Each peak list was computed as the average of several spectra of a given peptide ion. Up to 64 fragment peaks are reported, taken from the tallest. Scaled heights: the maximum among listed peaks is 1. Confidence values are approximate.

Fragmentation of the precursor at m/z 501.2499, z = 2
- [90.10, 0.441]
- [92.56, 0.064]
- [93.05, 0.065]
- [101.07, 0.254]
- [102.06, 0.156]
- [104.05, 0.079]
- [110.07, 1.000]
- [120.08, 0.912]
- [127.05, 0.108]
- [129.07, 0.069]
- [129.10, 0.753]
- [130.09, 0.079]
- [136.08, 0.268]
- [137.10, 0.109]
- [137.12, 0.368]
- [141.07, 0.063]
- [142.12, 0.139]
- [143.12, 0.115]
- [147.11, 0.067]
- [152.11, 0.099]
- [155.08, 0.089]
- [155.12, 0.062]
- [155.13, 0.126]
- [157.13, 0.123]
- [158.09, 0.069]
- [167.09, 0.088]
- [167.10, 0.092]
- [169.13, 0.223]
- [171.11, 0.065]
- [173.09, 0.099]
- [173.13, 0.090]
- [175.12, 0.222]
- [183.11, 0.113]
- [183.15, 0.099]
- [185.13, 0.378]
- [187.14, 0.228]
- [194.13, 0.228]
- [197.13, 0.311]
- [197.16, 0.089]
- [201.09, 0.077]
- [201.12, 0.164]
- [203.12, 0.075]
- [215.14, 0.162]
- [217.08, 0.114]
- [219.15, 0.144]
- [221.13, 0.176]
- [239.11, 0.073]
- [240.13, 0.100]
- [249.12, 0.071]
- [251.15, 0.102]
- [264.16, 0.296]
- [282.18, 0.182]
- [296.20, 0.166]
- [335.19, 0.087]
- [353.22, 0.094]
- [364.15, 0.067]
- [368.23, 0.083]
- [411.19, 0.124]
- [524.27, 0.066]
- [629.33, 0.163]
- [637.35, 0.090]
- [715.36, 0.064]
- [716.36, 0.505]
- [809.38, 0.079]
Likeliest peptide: GDISEFAPR[+10.0083]
Confidence: near certain, 99%
Monoisotopic mass: 1000.4853 Da; Intensity explained: 21%; Source protein: Polyribonucleotide nucleotidyltransferase (pnp, P05055); Location: 546-554; Taxon: Escherichia coli; Order not fixed by the main ion series: G1-I3, E5-F6
Assignments:
120.08 immonium F
716.36 y6
185.13 y1
282.18 y2
629.33 y5
102.06 immonium E
353.22 y3

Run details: Sample species: Escherichia coli. The experiment used HCD for fragmentation.